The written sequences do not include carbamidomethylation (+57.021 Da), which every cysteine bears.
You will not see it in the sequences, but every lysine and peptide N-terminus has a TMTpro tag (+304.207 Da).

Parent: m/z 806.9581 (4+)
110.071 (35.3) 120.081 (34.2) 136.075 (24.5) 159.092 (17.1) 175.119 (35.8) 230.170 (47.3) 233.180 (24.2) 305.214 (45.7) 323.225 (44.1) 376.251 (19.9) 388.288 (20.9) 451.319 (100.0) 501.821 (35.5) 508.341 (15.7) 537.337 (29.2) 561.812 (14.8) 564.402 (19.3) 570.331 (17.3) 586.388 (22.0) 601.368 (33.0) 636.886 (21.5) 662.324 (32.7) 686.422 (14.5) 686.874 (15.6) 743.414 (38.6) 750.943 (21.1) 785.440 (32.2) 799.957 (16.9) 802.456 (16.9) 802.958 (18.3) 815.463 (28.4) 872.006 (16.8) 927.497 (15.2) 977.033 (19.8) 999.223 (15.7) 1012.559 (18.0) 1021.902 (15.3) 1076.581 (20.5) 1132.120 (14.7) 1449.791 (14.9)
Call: QKHAQAVEELTEQLEQFKR (0.99)
Modifications: only the fixed ones; Calculated monoisotopic mass: 3223.8135 Da; Precursor error: -3.2 ppm; Cleavages seen: 9 of 18; Protein match: Myosin-11 (MYH11, P35749); Residues the ladder does not order: Q1-H3, T11-K18
Fragment matches: 110.07: immonium H, 120.08: immonium F, 175.12: y1+, 305.21: tag ion, 501.82: b3++, 537.34: b4++, 601.37: b5++, 636.89: b6++, 686.42: b7++, 750.94: b8++, 802.46: prec-H2O++++, 815.46: b9++, 872.01: b10++, 927.50: y12++, 977.03: y13++, 1012.56: y14++, 1076.58: y15++

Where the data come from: organism=Homo sapiens. Protein digestion was performed with trypsin. Acquired on Orbitrap Exploris 480 with HCD.